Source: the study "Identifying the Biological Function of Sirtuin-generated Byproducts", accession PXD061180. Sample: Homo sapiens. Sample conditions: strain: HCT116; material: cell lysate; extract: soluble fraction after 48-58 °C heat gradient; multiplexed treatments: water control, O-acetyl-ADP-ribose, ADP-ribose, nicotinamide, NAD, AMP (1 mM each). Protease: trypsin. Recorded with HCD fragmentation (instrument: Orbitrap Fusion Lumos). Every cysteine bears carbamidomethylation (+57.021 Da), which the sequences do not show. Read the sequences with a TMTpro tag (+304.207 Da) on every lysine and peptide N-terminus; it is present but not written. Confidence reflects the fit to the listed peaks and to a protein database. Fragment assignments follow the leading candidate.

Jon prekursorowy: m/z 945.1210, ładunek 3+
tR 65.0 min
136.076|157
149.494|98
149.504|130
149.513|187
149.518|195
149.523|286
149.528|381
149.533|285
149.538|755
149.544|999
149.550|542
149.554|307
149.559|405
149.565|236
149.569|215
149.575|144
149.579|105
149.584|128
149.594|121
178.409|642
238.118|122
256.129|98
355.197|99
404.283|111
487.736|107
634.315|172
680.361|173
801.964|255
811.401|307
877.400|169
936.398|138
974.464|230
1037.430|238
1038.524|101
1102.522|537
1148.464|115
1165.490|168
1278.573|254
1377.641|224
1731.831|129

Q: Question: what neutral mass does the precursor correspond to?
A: Evaluating 3 × (m/z − 1.00728) gives 2832.341 Da.

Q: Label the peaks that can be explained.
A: 634.315 = y6, 877.400 = y9, 1037.430 = y10, 1165.490 = y11, 1278.573 = y12, 1377.641 = y13, 1731.831 = y17, 404.283 = b1, 680.361 = b3, 811.401 = b4, 974.464 = b5, 1102.522 = b6, 1148.464 = y11-NH3, 1038.524 = b6-CH4SO, 238.118 = internal PSA-H2O, 256.129 = internal PSA, 355.197 = internal PSAV, 136.076 = imm Y

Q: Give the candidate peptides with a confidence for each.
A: VM[Oxidation]EMYQPSAVVLQCGADSLSGDR (prob. 98%)